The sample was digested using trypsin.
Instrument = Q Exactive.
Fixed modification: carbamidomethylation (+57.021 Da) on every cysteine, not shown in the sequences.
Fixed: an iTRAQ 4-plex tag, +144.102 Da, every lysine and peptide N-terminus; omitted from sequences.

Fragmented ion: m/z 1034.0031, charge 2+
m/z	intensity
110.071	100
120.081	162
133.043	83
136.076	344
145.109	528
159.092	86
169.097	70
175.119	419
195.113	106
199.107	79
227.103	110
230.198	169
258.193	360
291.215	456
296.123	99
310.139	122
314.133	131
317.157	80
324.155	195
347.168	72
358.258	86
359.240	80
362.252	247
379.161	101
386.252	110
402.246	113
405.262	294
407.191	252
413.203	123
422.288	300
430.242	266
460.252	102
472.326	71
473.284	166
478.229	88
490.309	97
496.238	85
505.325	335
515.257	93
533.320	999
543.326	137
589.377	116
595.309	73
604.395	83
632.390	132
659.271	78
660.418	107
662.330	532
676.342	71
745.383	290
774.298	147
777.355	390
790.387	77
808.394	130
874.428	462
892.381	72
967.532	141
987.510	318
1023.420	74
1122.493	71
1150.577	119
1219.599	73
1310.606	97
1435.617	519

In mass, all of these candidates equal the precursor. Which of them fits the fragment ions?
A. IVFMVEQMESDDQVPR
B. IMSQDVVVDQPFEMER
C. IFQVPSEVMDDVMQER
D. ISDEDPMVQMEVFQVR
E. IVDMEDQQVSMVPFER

Answer: C

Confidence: 0.99
Peak assignments: 120.08 -> imm F, 145.11 -> whole tag, 175.12 -> y1, 230.20 -> a1, 258.19 -> b1, 296.12 -> internal-PSE-H2O, 314.13 -> internal-PSE, 405.26 -> b2, 413.20 -> internal-VPSE, 505.33 -> a3, 533.32 -> b3, 604.40 -> a4, 632.39 -> b4, 659.27 -> internal-PSEVMD, 662.33 -> y5, 777.36 -> y6, 892.38 -> y7, 1023.42 -> y8, 1122.49 -> y9, 1435.62 -> y12